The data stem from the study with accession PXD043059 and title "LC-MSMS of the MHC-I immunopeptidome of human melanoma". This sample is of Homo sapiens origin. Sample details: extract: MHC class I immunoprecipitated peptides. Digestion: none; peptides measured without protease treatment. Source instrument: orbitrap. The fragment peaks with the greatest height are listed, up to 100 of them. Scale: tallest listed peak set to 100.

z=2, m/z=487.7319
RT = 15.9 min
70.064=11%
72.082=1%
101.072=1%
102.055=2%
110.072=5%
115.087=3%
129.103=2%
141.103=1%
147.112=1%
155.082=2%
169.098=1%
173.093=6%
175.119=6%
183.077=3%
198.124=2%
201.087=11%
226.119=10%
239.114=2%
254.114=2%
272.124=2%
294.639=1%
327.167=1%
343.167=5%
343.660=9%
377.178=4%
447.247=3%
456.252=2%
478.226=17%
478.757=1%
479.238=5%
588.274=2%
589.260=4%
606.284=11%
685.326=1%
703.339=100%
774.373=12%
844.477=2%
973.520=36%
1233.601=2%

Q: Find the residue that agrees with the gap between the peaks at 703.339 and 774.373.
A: Observed 71.034, residue mass 71.037, matched to alanine (A).

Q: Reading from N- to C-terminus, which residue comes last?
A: Arginine [R].

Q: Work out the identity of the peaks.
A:
* 70.064 = P immonium
* 101.072 = Q immonium
* 102.055 = a(1)+
* 141.103 = int AP-CO
* 169.098 = int AP
* 173.093 = a(2)+
* 175.119 = y(1)+
* 183.077 = b(2)-H2O+
* 198.124 = int PQ-CO
* 201.087 = b(2)+
* 226.119 = int PQ
* 254.114 = b(3)-H2O+
* 272.124 = b(3)+
* 294.639 = y(5)-H2O++
* 327.167 = int PQT
* 343.167 = y(6)-H2O++
* 343.660 = y(6)-NH3++
* 377.178 = y(3)+
* 478.226 = y(4)+
* 588.274 = y(5)-H2O+
* 589.260 = y(5)-NH3+
* 606.284 = y(5)+
* 703.339 = y(6)+
* 774.373 = y(7)+

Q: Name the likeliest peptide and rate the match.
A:
#1 EAAPQTSDR [99%]

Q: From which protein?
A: NAC-alpha domain-containing protein 1 (NACAD, O15069), residues 446 to 454.

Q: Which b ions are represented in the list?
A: b2 and b3.

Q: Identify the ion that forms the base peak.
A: The peak at m/z 703.339 is y(6)+: the last 6 residues (PQTSDR), charge 1+.

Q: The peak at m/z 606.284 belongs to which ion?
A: For m/z 606.284, the assignment is y(5)+: the last 5 residues (QTSDR), charge 1+.